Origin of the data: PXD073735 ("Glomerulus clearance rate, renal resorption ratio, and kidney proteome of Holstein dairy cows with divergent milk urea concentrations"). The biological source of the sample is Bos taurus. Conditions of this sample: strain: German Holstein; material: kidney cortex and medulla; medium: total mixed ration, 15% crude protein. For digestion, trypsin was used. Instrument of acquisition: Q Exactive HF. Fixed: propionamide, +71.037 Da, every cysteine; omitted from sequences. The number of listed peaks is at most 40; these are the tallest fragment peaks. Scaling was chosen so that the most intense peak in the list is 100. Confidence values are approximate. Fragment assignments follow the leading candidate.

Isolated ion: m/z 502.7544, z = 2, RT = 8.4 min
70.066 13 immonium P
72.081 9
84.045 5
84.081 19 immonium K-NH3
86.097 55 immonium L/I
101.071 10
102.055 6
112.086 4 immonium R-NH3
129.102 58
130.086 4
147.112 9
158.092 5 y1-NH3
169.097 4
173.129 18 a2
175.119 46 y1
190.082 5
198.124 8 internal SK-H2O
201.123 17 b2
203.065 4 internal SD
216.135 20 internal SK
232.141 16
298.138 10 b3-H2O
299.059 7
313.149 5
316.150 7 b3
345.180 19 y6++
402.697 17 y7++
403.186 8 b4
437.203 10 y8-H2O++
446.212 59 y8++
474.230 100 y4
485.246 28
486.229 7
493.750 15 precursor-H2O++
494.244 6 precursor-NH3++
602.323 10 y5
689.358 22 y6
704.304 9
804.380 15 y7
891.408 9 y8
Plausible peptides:
- LSDSKPSDR - 0.99
Modifications: none; Molecular formula: C40H69N13O17; Error: +0.8 ppm; Explained intensity: 74%; Bond coverage: 6 of 8; Source protein: Electrogenic sodium bicarbonate cotransporter 1 (SLC4A4, Q9GL77); Precursor neutral mass: 1003.494 Da